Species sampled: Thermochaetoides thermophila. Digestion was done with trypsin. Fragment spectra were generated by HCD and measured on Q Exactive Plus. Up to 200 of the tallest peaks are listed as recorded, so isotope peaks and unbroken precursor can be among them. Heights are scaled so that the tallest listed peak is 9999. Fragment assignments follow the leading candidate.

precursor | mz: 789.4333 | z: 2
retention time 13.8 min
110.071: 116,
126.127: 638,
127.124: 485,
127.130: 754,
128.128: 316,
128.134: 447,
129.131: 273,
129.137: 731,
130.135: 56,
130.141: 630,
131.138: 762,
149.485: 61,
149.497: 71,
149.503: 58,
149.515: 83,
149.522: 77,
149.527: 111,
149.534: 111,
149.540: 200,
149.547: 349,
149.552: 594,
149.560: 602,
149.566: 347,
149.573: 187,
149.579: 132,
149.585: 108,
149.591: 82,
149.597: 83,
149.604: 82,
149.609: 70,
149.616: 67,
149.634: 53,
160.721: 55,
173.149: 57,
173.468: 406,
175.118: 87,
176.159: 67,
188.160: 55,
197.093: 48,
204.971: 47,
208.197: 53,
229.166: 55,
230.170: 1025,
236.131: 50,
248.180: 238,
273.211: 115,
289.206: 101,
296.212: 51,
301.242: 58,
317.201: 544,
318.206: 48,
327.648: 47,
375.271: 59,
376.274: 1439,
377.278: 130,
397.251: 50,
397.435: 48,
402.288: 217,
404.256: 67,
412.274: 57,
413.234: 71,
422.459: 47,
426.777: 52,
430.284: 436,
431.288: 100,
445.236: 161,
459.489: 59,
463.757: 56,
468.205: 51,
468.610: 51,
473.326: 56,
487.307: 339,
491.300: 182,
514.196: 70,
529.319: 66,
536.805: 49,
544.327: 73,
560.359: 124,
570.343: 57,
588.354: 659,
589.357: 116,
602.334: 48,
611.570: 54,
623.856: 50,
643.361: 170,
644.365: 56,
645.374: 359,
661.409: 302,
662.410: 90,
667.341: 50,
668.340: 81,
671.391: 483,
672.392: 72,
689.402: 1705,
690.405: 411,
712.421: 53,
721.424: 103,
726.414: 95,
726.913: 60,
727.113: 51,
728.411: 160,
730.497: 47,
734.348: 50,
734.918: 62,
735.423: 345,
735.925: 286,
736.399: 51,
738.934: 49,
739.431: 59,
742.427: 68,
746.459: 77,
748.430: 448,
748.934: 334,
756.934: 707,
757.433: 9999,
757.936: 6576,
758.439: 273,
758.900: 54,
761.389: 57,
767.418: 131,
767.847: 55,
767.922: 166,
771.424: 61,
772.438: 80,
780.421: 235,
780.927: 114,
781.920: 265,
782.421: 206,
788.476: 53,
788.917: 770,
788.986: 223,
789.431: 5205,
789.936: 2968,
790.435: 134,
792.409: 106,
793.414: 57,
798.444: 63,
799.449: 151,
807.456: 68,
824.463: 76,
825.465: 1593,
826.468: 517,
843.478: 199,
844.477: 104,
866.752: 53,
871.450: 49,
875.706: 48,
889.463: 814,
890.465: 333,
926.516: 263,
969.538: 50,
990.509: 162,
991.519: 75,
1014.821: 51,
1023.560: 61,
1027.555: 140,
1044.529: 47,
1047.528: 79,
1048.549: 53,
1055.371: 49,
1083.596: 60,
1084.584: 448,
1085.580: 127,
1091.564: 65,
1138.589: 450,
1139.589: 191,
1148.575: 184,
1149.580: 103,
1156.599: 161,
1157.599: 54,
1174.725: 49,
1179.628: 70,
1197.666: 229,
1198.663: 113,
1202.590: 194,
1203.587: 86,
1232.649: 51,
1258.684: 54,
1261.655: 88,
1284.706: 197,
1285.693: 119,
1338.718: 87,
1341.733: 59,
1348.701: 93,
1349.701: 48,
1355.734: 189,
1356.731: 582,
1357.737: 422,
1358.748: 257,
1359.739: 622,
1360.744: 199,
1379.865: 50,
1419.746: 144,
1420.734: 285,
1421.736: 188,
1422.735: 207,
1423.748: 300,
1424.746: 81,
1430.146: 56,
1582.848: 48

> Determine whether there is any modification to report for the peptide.
Yes, the peptide carries a TMT 6/10/11-plex tag on the N-terminus, oxidation on M9 and a TMT 6/10/11-plex tag on K11.

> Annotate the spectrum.
126.13 [reporter], 127.12 [reporter], 127.13 [reporter], 128.13 [reporter], 128.13 [reporter], 129.13 [reporter], 129.14 [reporter], 130.14 [reporter], 130.14 [reporter], 131.14 [reporter], 230.17 [tag ion], 289.21 [a1], 317.20 [b1], 318.21 [b1+i], 376.27 [y1], 377.28 [y1+i], 402.29 [a2], 412.27 [b2-H2O], 413.23 [y6-CH4SO^2], 430.28 [b2], 431.29 [b2+i], 445.24 [y6^2], 487.31 [b3], 491.30 [y2], 514.20 [int PGPM(+15.99)D], 560.36 [a4], 570.34 [b4-H2O], 588.35 [b4], 589.36 [b4+i], 661.41 [a5], 662.41 [a5+i], 671.39 [b5-H2O], 672.39 [b5-H2O+i], 689.40 [b5], 690.41 [b5+i], 728.41 [y5-CH4SO], 757.43 [prec-CH4SO^2], 757.94 [prec-CH4SO^2+i], 758.44 [prec-CH4SO^2+2i], 780.42 [prec-H2O^2], 780.93 [prec-H2O^2+i], 789.43 [prec^2], 789.94 [prec^2+i], 790.44 [prec^2+2i], 792.41 [y5], 793.41 [y5+i], 825.47 [b7-H2O], 826.47 [b7-H2O+i], 843.48 [b7], 844.48 [b7+i], 871.45 [y6-H2O], 889.46 [y6], 890.47 [y6+i], 926.52 [y7-CH4SO], 990.51 [y7], 991.52 [y7+i], 1023.56 [b9-CH4SO], 1027.56 [y8-CH4SO], 1084.58 [y9-CH4SO], 1085.58 [y9-CH4SO+i], 1091.56 [y8], 1138.59 [b10-CH4SO], 1139.59 [b10-CH4SO+i], 1148.58 [y9], 1149.58 [y9+i], 1197.67 [y10-CH4SO], 1198.66 [y10-CH4SO+i], 1202.59 [b10], 1203.59 [b10+i], 1261.66 [y10]

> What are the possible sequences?
1. (+229.16)-SLGTTPGPM(+15.99)DK(+229.16) 0.99

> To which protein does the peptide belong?
uracil phosphoribosyltransferase (CTHT_0026710, G0S6M2, Chaetomium thermophilum), residues 52 to 62.

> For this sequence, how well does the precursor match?
The m/z calculates to 789.4341, so the error is -1.0 ppm.

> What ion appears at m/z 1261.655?
The peak at m/z 1261.655 belongs to y10, i.e. the last 10 residues (LGTTPGPMDK), charge 1+.

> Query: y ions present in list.
y1, y2, y5, y6, y7, y8, y9 and y10.